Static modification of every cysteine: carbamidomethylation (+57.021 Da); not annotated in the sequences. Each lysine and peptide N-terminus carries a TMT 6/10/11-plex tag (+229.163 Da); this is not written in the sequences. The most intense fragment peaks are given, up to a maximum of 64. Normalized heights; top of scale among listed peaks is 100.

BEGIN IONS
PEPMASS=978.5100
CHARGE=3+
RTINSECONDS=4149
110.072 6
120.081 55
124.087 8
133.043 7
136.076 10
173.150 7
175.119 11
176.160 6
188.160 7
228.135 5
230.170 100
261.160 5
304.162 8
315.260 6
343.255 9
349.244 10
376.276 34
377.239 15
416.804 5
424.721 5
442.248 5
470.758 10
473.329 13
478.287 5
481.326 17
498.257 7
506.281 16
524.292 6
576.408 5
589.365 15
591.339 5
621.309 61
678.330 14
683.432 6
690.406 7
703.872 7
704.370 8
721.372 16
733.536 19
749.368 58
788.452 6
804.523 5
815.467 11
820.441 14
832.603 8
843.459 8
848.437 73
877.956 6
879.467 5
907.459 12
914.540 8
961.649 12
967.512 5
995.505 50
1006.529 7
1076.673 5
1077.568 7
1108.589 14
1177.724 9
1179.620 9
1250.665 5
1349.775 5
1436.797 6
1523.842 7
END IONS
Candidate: FEDGAVFLAACSSGDTDEVKK
P(correct): 99%
Competing matches: none close
Mods: only the fixed ones; Elemental formula: C120[13C]12H208N27[15N]3O42S; Theoretical neutral mass: 2932.5097 Da; Mass error: -0.5 ppm; Source protein: Protein phosphatase 1 regulatory subunit 12B (Ppp1r12b, Q8BG95); Observed mass: 2932.508 Da; Residues the ladder does not order: G14-D15
Annotated peaks: 230.170 = intact tag, 848.437 = b6, 621.309 = b3, 749.368 = b5, 120.081 = imm F, 995.505 = b7, 376.276 = y1, 733.536 = y2, 481.326 = y4++, 721.372 = a5, 506.281 = b2, 377.239 = b1, 589.365 = y6++, 1108.589 = b8, 678.330 = b4, 820.441 = a6, 961.649 = y4, 349.244 = a1, 1179.620 = b9, 1177.724 = y6, 832.603 = y3, 133.043 = imm C(cam), 1523.842 = y10, 1436.797 = y9, 877.956 = y12++, 967.512 = a7, 478.287 = a2, 416.804 = y3++, 261.160 = int FL, 1349.775 = y8, 228.135 = int GAV, 1076.673 = y5, 1250.665 = b10

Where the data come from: This one is from Mus musculus. Recorded for this sample: material: skeletal muscle. Proteins were cut into peptides with trypsin. The instrument used was Q Exactive HF.